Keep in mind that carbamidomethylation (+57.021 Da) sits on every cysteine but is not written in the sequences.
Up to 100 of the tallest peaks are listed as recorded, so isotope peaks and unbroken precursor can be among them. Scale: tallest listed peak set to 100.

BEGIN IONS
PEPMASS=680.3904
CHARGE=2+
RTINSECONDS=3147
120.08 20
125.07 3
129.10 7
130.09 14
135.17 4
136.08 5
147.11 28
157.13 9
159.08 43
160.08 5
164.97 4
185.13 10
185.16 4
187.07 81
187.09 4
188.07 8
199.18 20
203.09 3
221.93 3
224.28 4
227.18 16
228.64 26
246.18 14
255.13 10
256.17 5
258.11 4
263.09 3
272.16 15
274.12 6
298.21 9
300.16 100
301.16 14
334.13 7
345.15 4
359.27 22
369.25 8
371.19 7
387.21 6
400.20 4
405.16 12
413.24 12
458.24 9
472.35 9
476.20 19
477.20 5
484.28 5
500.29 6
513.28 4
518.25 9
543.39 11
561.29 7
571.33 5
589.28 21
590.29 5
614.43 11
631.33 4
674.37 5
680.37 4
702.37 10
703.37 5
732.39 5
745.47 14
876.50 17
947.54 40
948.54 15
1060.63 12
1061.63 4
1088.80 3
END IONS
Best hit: DALIAMMAAILVK (prob. 99%)
Modified residues: none | Formula: C61H110N14O16S2 | Calculated monoisotopic mass: 1358.7666 Da | Cleavages seen: 11 of 12
Fragment ions: 147.11 (y1); 246.18 (y2); 359.27 (y3); 472.35 (y4); 543.39 (y5); 614.43 (y6); 745.47 (y7); 876.50 (y8); 947.54 (y9); 1060.63 (y10); 187.07 (b2); 300.16 (b3); 413.24 (b4); 484.28 (b5); 129.10 (y1-H2O); 130.09 (y1-NH3); 159.08 (a2); 272.16 (a3); 157.13 (internal AL-CO); 185.13 (internal AL); 199.18 (internal LI-CO); 203.09 (internal AM); 227.18 (internal LI); 256.17 (internal AAI); 263.09 (internal MM); 274.12 (internal MAA); 298.21 (internal ALI); 334.13 (internal AMM); 369.25 (internal ALIA); 387.21 (internal MAAI); 405.16 (internal AMMA); 160.08 (a2 isotope); 188.07 (b2 isotope); 301.16 (b3 isotope); 948.54 (y9 isotope); 1061.63 (y10 isotope)

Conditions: The digesting enzyme was trypsin. Precursors were fragmented using HCD; instrument: Q Exactive HF.